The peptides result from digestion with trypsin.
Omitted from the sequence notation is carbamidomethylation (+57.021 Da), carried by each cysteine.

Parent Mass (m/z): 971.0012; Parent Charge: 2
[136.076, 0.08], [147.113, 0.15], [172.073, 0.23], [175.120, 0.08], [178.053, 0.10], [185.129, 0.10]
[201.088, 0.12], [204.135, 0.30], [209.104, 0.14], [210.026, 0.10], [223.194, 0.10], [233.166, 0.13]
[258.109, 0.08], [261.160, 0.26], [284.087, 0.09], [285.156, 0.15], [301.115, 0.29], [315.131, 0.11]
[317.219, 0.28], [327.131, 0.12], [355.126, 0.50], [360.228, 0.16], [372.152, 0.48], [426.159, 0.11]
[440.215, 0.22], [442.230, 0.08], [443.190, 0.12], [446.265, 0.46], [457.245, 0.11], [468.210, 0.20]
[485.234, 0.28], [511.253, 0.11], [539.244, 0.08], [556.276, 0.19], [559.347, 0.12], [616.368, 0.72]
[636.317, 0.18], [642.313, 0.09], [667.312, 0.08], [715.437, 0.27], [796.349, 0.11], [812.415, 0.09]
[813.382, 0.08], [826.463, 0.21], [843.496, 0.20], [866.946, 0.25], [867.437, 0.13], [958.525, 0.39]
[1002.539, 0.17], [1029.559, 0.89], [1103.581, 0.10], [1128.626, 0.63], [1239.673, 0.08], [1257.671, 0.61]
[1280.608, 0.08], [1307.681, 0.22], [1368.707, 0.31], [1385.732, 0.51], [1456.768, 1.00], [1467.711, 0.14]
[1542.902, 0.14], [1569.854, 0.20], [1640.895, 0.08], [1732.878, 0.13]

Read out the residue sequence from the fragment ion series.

Precursor record: m/z 971.0012 | charge 2+ | neutral mass 1939.988 Da.

y series, read from the C-terminus, beginning at water plus a proton (19.018):
y1 147.113: +128.095 = K
y2 204.135: +57.022 = G
y3 317.219: +113.084 = L/I
y4 446.265: +129.046 = E
y5 559.347: +113.082 = L/I
y6 616.368: +57.021 = G
y7 715.437: +99.069 = V
y8 843.496: +128.059 = Q
y9 958.525: +115.029 = D
y10 1029.559: +71.034 = A
y11 1128.626: +99.067 = V
y12 1257.671: +129.045 = E
y13 1385.732: +128.061 = Q
y14 1456.768: +71.036 = A
y15 1569.854: +113.086 = L/I
y16 1640.895: +71.041 = A
Subtracting the last y ion from MH+: 300.10 = an unread stretch

Here is the b series, read from the N-terminus and starting from a proton (1.007):
b2 172.073: +171.066 = a gap that fits G + N (order open)
b3 301.115: +129.042 = E
b4 372.152: +71.037 = A
b5 485.234: +113.082 = L/I
b6 556.276: +71.042 = A
b8 813.382: +257.106 = a gap that fits A + W, or E + Q (order open)

These steps get as far as [171.066 Da]EALAQEVADQVGLELGK, leaving the gaps open. L = Leu or Ile.

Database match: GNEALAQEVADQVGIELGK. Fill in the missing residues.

171.066 Da is GN, whose residues add up to 171.064.
Total: 1939.985 Da calculated, 1939.988 Da from the precursor.

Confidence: near certain, 99%
Annotated peaks:
y1 147.113
y2 204.135
y3 317.219
y4 446.265
y5 559.347
y6 616.368
y7 715.437
y8 843.496
y9 958.525
y10 1029.559
y11 1128.626
y12 1257.671
y13 1385.732
y14 1456.768
y15 1569.854
y16 1640.895
b2 172.073
b3 301.115
b4 372.152
b5 485.234
b6 556.276
b8 813.382
y8-17 826.463
y12-18 1239.673
y13-17 1368.707
b3-17 284.087
b4-17 355.126
b5-17 468.210
b6-17 539.244
b7-17 667.312
b8-17 796.349
a5 457.245
int. AL 185.129
int. EA 201.088
int. QE 258.109
int. QVG 285.156
int. NEA 315.131
int. LAQE 442.230